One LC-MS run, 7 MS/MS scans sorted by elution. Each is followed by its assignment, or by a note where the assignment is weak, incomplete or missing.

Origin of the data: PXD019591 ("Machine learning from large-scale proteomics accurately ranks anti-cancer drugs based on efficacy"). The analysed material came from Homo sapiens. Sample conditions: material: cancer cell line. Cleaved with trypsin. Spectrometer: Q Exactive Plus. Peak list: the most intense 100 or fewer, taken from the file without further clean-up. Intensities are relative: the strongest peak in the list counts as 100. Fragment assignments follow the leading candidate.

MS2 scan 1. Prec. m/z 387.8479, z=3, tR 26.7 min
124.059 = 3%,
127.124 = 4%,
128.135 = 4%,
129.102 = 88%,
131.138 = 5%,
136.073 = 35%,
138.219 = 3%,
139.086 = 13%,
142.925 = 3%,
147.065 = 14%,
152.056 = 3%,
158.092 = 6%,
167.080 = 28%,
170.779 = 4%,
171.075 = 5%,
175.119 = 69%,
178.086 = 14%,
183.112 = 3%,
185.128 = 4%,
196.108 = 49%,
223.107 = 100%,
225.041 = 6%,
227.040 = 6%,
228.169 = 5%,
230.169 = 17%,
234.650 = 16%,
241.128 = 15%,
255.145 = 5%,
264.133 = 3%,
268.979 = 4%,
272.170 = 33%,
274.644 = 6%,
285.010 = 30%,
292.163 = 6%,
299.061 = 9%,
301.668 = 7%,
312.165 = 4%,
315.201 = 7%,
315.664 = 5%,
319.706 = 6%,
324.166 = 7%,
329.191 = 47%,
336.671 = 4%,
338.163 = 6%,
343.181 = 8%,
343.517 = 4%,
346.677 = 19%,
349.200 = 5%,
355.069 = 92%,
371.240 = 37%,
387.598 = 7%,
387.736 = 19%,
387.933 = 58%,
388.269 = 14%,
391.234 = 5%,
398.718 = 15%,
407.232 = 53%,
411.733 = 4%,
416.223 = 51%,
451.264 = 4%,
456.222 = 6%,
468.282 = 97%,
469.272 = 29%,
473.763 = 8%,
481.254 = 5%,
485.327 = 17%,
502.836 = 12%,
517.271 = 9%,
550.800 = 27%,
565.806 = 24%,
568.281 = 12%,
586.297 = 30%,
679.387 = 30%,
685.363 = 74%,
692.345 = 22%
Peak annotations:
175.119 → y1 +R
272.170 → y2 +P
329.191 → y3 +G
416.223 → y4 +S
517.271 → y5 +T
456.222 → y8(2+) +KVS[+79.9663]
158.092 → y1-NH3
255.145 → y2-NH3
312.165 → y3-NH3
586.297 → y6-H3PO4
685.363 → y7-H3PO4
343.181 → y7-H3PO4(2+)
407.232 → y8-H3PO4(2+)
223.107 → a2
391.234 → internal-YKV
136.073 → imm Y
Suggested sequence: SYKVS[+79.9663]TSGPR, confident, 98%
Formula: C46H77N14O19P
Calculated monoisotopic mass: 1160.5227 Da

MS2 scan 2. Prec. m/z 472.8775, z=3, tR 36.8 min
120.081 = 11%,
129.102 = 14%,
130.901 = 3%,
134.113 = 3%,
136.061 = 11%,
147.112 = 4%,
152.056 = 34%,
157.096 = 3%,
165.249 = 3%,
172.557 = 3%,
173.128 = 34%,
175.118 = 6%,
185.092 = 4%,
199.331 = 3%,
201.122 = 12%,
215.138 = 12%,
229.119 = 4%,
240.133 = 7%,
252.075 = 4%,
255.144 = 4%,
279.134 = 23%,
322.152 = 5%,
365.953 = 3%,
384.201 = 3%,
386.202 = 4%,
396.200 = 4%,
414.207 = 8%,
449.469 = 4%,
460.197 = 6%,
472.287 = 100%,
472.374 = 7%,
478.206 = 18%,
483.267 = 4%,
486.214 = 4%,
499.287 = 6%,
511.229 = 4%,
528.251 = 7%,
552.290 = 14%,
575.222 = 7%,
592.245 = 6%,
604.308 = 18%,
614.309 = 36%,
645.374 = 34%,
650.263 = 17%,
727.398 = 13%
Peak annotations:
175.118 → y1 +R
322.152 → y2 +M[+15.9949]
386.202 → b3 +KQE
499.287 → b4 +L
614.309 → b5 +D
727.398 → b6 +L
478.206 → y4-H3PO4
592.245 → y5-H3PO4
240.133 → b2-NH3
120.081 → b2-H2O(2+)
185.092 → b3-NH3(2+)
486.214 → internal-QELD
Suggested sequence: KQELDLNSS[+79.9663]M[+15.9949]R, likely, 65%; KQELDLNS[+79.9663]SM[+15.9949]R, unlikely, 30%
The doubt is over which residue is modified.

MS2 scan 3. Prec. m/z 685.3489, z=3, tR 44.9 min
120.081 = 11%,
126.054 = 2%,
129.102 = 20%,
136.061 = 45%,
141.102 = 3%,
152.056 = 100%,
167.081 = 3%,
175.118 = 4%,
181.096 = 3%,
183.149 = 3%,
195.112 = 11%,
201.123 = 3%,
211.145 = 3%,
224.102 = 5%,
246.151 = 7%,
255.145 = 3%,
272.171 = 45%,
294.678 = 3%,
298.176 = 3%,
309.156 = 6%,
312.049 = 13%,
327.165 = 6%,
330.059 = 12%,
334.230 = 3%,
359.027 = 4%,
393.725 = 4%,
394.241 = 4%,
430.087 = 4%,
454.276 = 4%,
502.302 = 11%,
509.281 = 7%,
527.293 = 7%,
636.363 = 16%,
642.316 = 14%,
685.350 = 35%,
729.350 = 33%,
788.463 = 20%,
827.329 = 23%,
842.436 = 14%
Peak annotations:
175.118 → y1 +R
272.171 → y2 +P
827.329 → y7
394.241 → b4
246.151 → b5(2+) +P
294.678 → b6(2+) +P
788.463 → b8 +IS
255.145 → y2-NH3
527.293 → y5-H3PO4
642.316 → y6-H3PO4
729.350 → y7-H3PO4
842.436 → y8-H3PO4
685.350 → p(3+)
298.176 → internal-PIS
309.156 → internal-PTQ-H2O
327.165 → internal-PTQ
502.302 → internal-PPPPI
Suggested sequence: KAPPPPISPTQLSDVSS[+79.9663]PR, probable, 90%; KAPPPPISPTQLSDVS[+79.9663]SPR, unlikely, 5%
The doubt is over which residue is modified.
Formula: C87H145N24O31P
Calculated monoisotopic mass: 2053.0245 Da

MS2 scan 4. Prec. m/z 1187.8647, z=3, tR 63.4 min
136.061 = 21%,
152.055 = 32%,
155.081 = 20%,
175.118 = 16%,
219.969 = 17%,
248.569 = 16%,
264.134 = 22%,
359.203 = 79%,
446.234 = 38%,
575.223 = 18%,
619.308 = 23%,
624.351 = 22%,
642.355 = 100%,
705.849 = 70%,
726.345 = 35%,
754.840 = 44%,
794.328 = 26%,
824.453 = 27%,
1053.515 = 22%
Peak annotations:
175.118 → y1 +R
359.203 → y3 +PS
446.234 → y4 +S
642.355 → y6 +PV
754.840 → y14(2+)
824.453 → y8-H3PO4
705.849 → y14-H3PO4(2+)
155.081 → internal-PG
Suggested sequence: SSPGLYTS[+79.9663]PGQDSLQPTAVSPPYGGDIS[+79.9663]PVSPSR, unlikely, 20%; SS[+79.9663]PGLYTSPGQDSLQPTAVSPPYGGDIS[+79.9663]PVSPSR, unlikely, 20%; none of these, possible, 60%
The doubt is over which residue is modified.

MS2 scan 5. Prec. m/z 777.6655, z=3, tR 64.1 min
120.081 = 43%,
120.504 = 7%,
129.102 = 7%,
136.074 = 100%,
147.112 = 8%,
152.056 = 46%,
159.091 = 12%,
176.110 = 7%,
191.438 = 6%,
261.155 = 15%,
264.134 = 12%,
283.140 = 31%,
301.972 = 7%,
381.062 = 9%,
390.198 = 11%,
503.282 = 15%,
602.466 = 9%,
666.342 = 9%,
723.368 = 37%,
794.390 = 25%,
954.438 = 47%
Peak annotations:
147.112 → y1 +K
261.155 → y3 +GG
390.198 → y4 +E
503.282 → y5 +L
666.342 → y6 +Y
723.368 → y7 +G
794.390 → y8 +A
954.438 → y9 +C[+57.0215]
129.102 → y1-H2O
283.140 → internal-PGQ
120.081 → imm F
136.074 → imm Y
Suggested sequence: SAYPGQITS[+79.9663]NMFC[+57.0215]AGYLEGGK, unlikely, 30%; S[+79.9663]AYPGQITSNMFC[+57.0215]AGYLEGGK, unlikely, 25%; SAYPGQIT[+79.9663]SNMFC[+57.0215]AGYLEGGK, unlikely, 15%; SAY[+79.9663]PGQITSNMFC[+57.0215]AGYLEGGK, unlikely, 15%
The doubt is over which residue is modified.

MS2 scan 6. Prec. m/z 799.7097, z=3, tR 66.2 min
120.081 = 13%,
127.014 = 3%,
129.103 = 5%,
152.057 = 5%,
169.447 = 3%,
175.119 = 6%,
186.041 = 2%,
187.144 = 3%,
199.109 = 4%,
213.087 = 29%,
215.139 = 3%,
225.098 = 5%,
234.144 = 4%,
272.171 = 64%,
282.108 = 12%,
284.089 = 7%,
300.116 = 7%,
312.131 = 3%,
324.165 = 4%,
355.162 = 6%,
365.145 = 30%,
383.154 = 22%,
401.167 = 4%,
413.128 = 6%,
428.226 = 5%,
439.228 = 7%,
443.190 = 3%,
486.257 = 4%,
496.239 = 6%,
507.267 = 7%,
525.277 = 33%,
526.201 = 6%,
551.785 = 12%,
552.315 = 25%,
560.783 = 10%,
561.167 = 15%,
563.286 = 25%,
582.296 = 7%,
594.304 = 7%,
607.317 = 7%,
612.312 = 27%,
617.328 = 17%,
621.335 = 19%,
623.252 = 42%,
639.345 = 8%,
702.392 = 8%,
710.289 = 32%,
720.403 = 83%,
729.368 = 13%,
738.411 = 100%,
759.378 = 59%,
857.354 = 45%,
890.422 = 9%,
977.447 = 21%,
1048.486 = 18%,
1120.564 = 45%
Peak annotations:
175.119 → y1 +R
272.171 → y2 +P
526.201 → y4 +SS[+79.9663]
623.252 → y5 +P
312.131 → y5(2+)
710.289 → y6 +S
857.354 → y7 +F
225.098 → b2 +HS
439.228 → b4 +TL
552.315 → b5 +L
639.345 → b6 +S
738.411 → b7 +V
428.226 → y4-H3PO4
525.277 → y5-H3PO4
612.312 → y6-H3PO4
759.378 → y7-H3PO4
890.422 → y8-H3PO4
977.447 → y9-H3PO4
1048.486 → y10-H3PO4
621.335 → b6-H2O
720.403 → b7-H2O
1120.564 → b11-H2O
560.783 → b11-H2O(2+)
617.328 → b12-H2O(2+)
187.144 → internal-TL-CO
213.087 → internal-PD
215.139 → internal-TL
282.108 → internal-PDS-H2O
300.116 → internal-PDS
401.167 → internal-PDST
120.081 → imm F
Suggested sequence: HSTLLSVPDSTLASMFSPSS[+79.9663]PR, probable, 90%; HSTLLSVPDSTLASMFSPS[+79.9663]SPR, unlikely, 10%
The doubt is over which residue is modified.
Formula: C100H162N27O37PS
Calculated monoisotopic mass: 2396.1083 Da

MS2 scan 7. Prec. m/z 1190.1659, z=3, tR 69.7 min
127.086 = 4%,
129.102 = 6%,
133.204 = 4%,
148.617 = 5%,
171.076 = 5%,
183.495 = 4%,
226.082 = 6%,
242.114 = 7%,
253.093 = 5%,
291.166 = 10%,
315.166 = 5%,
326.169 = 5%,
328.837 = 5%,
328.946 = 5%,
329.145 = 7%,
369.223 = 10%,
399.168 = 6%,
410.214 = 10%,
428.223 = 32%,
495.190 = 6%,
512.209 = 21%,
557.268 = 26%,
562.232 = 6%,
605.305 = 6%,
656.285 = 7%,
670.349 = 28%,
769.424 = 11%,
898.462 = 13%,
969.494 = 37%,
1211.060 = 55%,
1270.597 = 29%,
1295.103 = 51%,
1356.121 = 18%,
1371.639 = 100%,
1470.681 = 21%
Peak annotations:
291.166 → y3 +SGK
428.223 → y4 +H
557.268 → y5 +E
670.349 → y6 +L
769.424 → y7 +V
898.462 → y8 +E
969.494 → y9 +A
1270.597 → y12 +DAD
1371.639 → y13 +T
1470.681 → y14 +V
129.102 → y1-H2O
410.214 → y4-H2O
242.114 → b3-H2O
329.145 → b4-H2O
399.168 → internal-PDW
562.232 → internal-PDWY
Suggested sequence: ATSSSNPS[+79.9663]S[+79.9663]PAPDWYKDFVTDADAEVLEHSGK, unlikely, 25%; ATSSSNPSS[+79.9663]PAPDWY[+79.9663]KDFVTDADAEVLEHSGK, unlikely, 10%; ATSSS[+79.9663]NPSS[+79.9663]PAPDWYKDFVTDADAEVLEHSGK, unlikely, 10%; ATSS[+79.9663]SNPSS[+79.9663]PAPDWYKDFVTDADAEVLEHSGK, unlikely, 10%; none of these, possible, 45%
The doubt is over which residue is modified.